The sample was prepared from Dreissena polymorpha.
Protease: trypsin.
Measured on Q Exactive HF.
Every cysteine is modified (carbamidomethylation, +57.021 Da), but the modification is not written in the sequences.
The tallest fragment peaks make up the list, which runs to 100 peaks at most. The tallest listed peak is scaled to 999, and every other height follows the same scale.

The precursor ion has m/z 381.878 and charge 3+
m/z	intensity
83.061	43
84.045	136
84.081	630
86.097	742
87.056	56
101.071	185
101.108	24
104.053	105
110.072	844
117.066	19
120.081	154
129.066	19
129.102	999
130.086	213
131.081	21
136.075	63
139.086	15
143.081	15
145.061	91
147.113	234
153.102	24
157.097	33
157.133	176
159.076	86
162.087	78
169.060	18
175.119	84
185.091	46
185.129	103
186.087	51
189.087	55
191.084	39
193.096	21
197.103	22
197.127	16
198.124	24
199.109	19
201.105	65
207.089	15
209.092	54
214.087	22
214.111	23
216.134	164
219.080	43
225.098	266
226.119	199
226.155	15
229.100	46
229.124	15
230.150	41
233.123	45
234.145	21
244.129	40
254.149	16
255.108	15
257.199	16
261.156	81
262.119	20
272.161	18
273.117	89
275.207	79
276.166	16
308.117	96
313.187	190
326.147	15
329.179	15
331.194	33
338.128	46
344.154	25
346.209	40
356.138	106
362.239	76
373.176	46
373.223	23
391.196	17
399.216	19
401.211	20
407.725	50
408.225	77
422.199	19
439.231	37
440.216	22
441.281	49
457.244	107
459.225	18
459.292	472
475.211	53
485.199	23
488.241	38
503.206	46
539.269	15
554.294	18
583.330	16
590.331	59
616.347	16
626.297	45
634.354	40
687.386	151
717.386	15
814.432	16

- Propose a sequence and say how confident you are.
  LASGQPMPSKK
P(correct): 0.99

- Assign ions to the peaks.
  147.113	y1
275.207	y2
362.239	y3
459.292	y4
230.150	y4 2+
590.331	y5
687.386	y6
408.225	y7 2+
185.129	b2
272.161	b3
329.179	b4
457.244	b5
554.294	b6
129.102	y1-H2O
130.086	y1-NH3
257.199	y2-H2O
441.281	y4-H2O
254.149	b3-H2O
439.231	b5-H2O
440.216	b5-NH3
157.133	a2
255.108	SGQ-H2O internal
273.117	SGQ internal
313.187	PSK internal
344.154	ASGQ internal
84.045	Imm-Q-NH3
84.081	Imm-K-NH3
86.097	Imm-L/I
101.071	Imm-Q
101.108	Imm-K
104.053	Imm-M

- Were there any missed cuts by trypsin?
  1 missed: after K10.